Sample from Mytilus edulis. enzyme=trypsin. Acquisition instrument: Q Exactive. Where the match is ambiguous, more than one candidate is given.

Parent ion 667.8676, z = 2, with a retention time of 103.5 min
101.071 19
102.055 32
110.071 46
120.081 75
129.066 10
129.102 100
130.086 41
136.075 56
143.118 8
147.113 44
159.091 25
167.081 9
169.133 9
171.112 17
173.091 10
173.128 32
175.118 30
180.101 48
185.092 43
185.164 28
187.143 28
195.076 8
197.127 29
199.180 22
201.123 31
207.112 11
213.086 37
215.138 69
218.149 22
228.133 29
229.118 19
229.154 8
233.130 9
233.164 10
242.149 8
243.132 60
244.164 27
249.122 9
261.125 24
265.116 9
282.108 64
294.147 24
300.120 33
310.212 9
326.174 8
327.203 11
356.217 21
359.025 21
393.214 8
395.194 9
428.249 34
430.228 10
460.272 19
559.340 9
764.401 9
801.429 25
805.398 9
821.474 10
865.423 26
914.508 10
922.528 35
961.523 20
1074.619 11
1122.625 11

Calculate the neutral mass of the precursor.
The expression (m/z − 1.00728) × 2 evaluates to 1333.721 Da.

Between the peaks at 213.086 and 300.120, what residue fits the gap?
Between the peaks lies a gap of 87.034, matching serine (S), for which the residue mass is 87.032.

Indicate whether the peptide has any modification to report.
The answer is no.

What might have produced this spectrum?
DPSLTYVVLEAK
Assignment confidence: 0.90

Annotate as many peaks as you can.
y1 +K 147.113 | y2 +A 218.149 | y4 +LE 460.272 | y5 +V 559.340 | y7 +YV 821.474 | y8 +T 922.528 | y10 +SL 1122.625 | b2 +DP 213.086 | b3 +S 300.120 | y1-H2O 129.102 | y1-NH3 130.086 | y2-NH3 201.123 | b2-H2O 195.076 | b3-H2O 282.108 | b4-H2O 395.194 | a2 185.092 | imm. E 102.055 | imm. Y 136.075

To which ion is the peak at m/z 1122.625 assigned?
m/z 1122.625 is y10: the last 10 residues (SLTYVVLEAK), charge 1+.

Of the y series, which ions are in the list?
y1, y2, y4, y5, y7, y8 and y10.

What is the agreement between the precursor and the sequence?
The computed m/z is 667.8637; the error is therefore +5.8 ppm.

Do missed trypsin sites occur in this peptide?
Count: 0.